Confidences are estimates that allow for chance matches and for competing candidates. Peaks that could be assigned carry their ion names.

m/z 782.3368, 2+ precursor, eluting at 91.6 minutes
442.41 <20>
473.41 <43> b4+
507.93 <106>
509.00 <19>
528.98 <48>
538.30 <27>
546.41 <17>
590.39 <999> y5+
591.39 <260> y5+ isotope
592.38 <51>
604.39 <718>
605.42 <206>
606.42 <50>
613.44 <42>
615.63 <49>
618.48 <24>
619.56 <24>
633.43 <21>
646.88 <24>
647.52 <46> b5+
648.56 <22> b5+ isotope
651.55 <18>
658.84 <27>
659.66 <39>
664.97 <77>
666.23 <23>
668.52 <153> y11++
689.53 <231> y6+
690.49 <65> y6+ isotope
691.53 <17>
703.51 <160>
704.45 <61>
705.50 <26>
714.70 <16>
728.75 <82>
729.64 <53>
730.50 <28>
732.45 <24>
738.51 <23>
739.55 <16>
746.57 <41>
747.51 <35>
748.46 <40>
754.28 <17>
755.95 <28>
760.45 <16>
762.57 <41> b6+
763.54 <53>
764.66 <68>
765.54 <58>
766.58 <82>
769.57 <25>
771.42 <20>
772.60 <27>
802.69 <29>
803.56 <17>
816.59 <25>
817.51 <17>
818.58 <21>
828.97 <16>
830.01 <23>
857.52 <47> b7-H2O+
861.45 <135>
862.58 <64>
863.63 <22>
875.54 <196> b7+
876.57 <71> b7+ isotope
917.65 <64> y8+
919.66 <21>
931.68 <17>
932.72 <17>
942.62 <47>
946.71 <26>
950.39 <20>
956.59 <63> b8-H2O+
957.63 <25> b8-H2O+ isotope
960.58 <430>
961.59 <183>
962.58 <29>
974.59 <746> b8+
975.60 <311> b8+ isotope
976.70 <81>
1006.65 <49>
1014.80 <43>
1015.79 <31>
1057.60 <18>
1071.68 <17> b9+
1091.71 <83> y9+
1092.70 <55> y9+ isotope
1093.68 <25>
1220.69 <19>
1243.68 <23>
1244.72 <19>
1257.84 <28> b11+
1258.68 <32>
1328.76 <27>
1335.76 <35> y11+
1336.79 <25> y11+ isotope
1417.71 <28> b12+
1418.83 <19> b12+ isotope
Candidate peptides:
  DIDEC(pam)DIVPDAC(cam)K (90%)
Molecular formula: C63H102N16O26S2
Monoisotopic mass: 1562.6593 Da
Share of listed intensity explained: 47%
Backbone bonds with an ion: 9 of 12
From protein: EGF-containing fibulin-like extracellular matrix protein 1 (EFEMP1, Q12805)
Location: 44-56
Species: Homo sapiens
Observed mass: 1562.659 Da
Residues whose order the peaks leave open: D1-I2, D3-E4, D10-A11

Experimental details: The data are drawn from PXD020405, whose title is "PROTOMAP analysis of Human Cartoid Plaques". Sample: Homo sapiens. The sample: material: carotid atherosclerotic plaque tissue; clinical group: carotid atherosclerosis; method: SDS-PAGE in-gel tryptic digest, label-free LC-MS/MS; fraction: gel band 9. The digestion used trypsin. Fragmentation was done with CID. Fragment tolerance: 0.5 m/z.